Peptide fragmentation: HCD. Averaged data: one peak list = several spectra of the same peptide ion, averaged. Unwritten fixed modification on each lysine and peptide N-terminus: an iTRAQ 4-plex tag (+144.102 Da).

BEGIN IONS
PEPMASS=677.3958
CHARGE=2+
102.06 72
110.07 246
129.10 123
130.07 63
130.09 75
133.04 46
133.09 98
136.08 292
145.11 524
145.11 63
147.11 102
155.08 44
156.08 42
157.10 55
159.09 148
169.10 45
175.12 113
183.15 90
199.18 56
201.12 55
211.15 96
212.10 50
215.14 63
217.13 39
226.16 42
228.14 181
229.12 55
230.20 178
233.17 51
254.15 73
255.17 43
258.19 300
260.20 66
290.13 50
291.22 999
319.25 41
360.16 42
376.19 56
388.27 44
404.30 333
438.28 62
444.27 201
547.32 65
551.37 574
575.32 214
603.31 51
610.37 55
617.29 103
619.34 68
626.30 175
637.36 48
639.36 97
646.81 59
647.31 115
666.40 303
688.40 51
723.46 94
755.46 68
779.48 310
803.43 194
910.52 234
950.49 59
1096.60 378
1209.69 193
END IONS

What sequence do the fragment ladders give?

Charge 2+ and m/z 677.3958 put the neutral mass of the precursor at 1352.777 Da.

y series, read from the C-terminus, starting from water plus a proton (19.018):
y1 291.22: +272.20 = K(+144.10)
y2 404.30: +113.08 = L/I
y3 551.37: +147.07 = F
y4 666.40: +115.03 = D
y5 779.48: +113.08 = L/I
y6 910.52: +131.04 = M
y7 1096.60: +186.08 = W
Step from the last y ion to MH+: 257.18 = L/I with the terminal +144.10

b series | from N-terminus | start H+ (1.007):
b1 258.19: +257.18 = L/I with the terminal +144.10
b2 444.27: +186.08 = W
b3 575.32: +131.05 = M
b4 688.40: +113.08 = L/I
b5 803.43: +115.03 = D
b6 950.49: +147.06 = F
Gap between the last b ion and the whole peptide (MH+, less water): 385.28 = a gap (could be K(+144.10) + L/I, in either order)

The spectrum matches IWMLDFIK, whose calculated mass is 1352.777 Da. The steps do not tell L from I, so the letters chosen there are not shown by the ladders.

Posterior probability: 99%
Peak annotations:
  291.22 y1
  551.37 y3
  145.11 cleaved tag
  1096.60 y7
  404.30 y2
  779.48 y5
  666.40 y4
  258.19 b1
  910.52 y6
  575.32 b3
  444.27 b2
  803.43 b5
  230.20 a1
  159.09 imm W
  547.32 a3
  950.49 b6
  376.19 int(LDF)
  201.12 int(LD-CO)
  229.12 int(LD)
  688.40 b4
  360.16 int(MLD)